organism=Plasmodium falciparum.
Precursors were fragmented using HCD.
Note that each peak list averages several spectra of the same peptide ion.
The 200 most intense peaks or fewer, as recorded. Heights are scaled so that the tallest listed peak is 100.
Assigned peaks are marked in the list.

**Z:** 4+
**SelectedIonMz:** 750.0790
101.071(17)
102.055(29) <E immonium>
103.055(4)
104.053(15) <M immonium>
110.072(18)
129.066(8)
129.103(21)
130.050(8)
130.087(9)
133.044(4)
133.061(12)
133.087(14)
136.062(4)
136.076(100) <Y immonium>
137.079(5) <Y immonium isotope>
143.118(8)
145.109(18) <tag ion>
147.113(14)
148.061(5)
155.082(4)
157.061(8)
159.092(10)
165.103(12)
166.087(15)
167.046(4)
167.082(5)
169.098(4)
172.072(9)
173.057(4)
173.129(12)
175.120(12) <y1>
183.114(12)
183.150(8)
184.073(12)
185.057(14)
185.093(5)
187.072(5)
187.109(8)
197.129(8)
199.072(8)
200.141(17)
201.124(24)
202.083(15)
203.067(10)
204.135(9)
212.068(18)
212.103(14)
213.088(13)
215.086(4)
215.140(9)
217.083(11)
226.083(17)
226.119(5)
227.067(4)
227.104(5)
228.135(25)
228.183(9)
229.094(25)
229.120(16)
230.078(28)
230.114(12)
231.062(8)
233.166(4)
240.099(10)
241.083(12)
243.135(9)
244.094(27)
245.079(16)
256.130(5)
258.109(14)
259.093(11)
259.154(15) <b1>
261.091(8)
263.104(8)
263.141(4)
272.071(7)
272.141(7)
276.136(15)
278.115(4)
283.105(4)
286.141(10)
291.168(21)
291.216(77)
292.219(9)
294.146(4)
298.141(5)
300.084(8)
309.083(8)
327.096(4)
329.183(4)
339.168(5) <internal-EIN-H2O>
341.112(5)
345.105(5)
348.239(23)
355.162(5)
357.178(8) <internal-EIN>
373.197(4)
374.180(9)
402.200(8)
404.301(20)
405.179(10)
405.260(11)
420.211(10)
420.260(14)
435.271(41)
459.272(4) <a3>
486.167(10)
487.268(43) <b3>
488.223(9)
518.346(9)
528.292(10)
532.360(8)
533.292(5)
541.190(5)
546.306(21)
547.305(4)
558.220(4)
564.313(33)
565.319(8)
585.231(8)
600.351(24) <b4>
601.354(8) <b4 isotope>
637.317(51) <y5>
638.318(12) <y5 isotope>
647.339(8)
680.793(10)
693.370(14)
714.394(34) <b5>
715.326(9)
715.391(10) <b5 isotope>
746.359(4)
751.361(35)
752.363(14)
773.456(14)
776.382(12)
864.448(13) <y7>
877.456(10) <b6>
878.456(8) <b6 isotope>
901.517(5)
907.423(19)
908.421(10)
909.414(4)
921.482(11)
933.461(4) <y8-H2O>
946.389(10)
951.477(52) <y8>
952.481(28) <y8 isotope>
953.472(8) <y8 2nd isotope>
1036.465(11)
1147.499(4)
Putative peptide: [iTRAQ4plex]-NVEINYDS[Phospho]DIDDENSVSINPSMFR, 0.45; or [iTRAQ4plex]-NVEINYDSDIDDENS[Phospho]VSINPSMFR, 0.30; or [iTRAQ4plex]-NVEINY[Phospho]DSDIDDENSVSINPSMFR, 0.15